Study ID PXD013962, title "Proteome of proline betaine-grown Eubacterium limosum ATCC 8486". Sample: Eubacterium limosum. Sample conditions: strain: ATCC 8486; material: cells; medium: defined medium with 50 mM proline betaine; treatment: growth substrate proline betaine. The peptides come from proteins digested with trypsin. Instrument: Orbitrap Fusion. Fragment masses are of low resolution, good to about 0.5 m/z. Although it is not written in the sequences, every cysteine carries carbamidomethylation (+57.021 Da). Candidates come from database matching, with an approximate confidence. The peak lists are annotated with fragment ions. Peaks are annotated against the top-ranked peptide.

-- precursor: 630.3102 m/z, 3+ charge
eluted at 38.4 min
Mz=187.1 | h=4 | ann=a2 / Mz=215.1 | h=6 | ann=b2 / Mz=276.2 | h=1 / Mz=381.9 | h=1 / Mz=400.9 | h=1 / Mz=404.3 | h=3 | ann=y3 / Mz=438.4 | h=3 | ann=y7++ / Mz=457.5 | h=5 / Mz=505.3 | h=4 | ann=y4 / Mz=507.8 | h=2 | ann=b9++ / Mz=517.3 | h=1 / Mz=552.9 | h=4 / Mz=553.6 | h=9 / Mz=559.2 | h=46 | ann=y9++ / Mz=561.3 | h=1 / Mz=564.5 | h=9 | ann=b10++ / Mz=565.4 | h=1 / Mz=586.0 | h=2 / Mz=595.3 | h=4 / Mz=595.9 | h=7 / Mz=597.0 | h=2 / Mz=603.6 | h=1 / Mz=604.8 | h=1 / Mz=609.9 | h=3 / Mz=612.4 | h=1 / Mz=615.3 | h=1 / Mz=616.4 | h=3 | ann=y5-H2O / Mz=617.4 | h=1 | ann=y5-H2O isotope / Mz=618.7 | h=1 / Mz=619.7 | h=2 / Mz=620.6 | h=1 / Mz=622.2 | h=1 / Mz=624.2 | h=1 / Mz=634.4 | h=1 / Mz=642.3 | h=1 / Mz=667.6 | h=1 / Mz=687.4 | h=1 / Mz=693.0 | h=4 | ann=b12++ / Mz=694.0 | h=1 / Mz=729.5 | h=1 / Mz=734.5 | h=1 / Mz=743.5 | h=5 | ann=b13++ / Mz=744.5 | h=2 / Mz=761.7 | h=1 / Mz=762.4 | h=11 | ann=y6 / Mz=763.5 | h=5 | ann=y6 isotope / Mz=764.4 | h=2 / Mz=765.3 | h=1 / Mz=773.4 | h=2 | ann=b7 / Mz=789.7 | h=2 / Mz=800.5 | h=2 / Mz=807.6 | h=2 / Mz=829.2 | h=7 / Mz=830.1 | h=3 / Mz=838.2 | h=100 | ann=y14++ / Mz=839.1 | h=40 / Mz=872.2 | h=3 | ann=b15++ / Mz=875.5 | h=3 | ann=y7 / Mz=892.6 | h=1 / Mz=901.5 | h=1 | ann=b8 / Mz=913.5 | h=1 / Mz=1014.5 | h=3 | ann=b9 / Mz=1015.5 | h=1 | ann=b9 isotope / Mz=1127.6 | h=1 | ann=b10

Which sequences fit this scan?
1) DVPGCLMQILQETQEK: 0.99

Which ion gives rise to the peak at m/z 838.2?
mz=838.2; ion=y14++; description=the last 14 residues (PGCLMQILQETQEK), charge 2+

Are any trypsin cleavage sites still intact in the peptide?
Zero missed sites.